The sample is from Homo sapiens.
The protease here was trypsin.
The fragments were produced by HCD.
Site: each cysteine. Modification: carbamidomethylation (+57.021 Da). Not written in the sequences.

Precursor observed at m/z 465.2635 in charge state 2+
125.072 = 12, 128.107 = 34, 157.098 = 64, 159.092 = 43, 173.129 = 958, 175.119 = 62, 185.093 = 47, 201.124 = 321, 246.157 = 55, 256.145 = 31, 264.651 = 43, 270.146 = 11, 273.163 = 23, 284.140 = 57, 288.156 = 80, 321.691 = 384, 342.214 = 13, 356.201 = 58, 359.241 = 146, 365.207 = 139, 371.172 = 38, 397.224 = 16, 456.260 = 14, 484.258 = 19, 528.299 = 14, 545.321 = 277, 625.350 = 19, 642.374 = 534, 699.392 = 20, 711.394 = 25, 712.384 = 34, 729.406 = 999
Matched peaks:
| m/z | ion |
|---|---|
| 175.119 | y1 +R |
| 246.157 | y2 +A |
| 359.241 | y3 +L |
| 545.321 | y4 +W |
| 273.163 | y4(2+) |
| 642.374 | y5 +P |
| 321.691 | y5(2+) |
| 729.406 | y6 +S |
| 365.207 | y6(2+) |
| 201.124 | b2 +SI |
| 288.156 | b3 +S |
| 342.214 | y3-NH3 |
| 528.299 | y4-NH3 |
| 264.651 | y4-NH3(2+) |
| 625.350 | y5-NH3 |
| 711.394 | y6-H2O |
| 712.384 | y6-NH3 |
| 356.201 | y6-H2O(2+) |
| 270.146 | b3-H2O |
| 173.129 | a2 |
| 456.260 | parent-H2O(2+) |
| 157.098 | SP-CO internal |
| 185.093 | SP internal |
| 256.145 | PW-CO internal |
| 284.140 | PW internal |
| 371.172 | SPW internal |
| 397.224 | PWL internal |
| 484.258 | ISPW internal |
| 159.092 | imm W |
Best candidate: SISPWLAR 99%
Modified residues: none
Formula: C43H68N12O11
Precursor mass error: -0.6 ppm
Intensity explained: 99%
Backbone bonds with an ion: 6 of 7
Order taken from the database: S1-I2